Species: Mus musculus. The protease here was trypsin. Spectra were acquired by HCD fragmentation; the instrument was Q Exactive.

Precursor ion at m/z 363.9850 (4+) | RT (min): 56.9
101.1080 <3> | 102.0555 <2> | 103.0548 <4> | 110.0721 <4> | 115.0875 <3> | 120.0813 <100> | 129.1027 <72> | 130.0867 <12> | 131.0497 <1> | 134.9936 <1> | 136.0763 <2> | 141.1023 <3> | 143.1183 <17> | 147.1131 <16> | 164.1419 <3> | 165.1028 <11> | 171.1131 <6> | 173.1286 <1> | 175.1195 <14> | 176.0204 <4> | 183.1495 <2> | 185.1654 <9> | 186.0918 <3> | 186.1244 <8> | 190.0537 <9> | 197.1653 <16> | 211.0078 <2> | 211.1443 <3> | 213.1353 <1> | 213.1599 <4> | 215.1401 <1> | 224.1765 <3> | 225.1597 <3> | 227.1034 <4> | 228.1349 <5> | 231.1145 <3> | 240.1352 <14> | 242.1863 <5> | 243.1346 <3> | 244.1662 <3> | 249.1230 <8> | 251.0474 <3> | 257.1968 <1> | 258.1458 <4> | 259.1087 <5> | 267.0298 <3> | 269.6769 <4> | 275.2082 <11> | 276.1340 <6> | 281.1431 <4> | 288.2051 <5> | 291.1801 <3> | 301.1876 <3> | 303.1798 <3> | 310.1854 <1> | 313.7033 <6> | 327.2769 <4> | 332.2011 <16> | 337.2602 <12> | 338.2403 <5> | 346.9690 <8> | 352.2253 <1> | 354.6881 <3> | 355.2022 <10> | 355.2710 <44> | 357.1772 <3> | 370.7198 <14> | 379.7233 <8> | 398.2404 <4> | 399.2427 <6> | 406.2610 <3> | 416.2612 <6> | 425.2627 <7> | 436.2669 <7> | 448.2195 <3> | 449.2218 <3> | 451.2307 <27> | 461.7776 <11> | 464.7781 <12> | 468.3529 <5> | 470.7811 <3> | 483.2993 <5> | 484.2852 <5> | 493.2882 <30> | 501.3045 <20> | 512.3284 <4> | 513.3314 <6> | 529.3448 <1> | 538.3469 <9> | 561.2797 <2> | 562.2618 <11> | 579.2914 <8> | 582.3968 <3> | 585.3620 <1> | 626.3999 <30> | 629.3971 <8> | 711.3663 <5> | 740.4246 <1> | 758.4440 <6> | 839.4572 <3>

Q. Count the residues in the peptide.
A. 13 amino acid residues.

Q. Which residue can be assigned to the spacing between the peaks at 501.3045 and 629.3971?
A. The gap equals 128.0926 and corresponds to lysine (K), which has a residue mass of 128.0950.

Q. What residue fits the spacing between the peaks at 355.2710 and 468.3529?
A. Between the peaks lies a gap of 113.0819, matching leucine or isoleucine (L/I), for which the residue mass is 113.0841.

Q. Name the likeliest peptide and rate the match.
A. KLILGGLEKPEKK, almost certain, 99%

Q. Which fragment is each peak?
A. 129.1027 = y1-H2O; 355.2710 = b3; 493.2882 = y9²⁺; 501.3045 = y4; 147.1131 = y1; 370.7198 = y6-H2O²⁺; 464.7781 = y8²⁺; 337.2602 = b3-H2O; 130.0867 = y1-NH3; 275.2082 = y2; 379.7233 = y6²⁺; 629.3971 = y5; 436.2669 = y7²⁺; 758.4440 = y6; 338.2403 = b3-NH3; 242.1863 = b2; 468.3529 = b4; 228.1349 = LGG internal; 327.2769 = a3; 224.1765 = b2-H2O; 357.1772 = GGLE internal; 291.1801 = y7³⁺; 101.1080 = a1; 582.3968 = b6; 225.1597 = b2-NH3; 102.0555 = immonium E; 257.1968 = y2-H2O; 310.1854 = y8³⁺; 740.4246 = y6-H2O

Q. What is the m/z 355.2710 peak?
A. That peak, m/z 355.2710, is b3: the first 3 residues (KLI), charge 1+.

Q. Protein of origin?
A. Microsomal triglyceride transfer protein large subunit (Mttp, O08601), residues 455 to 467.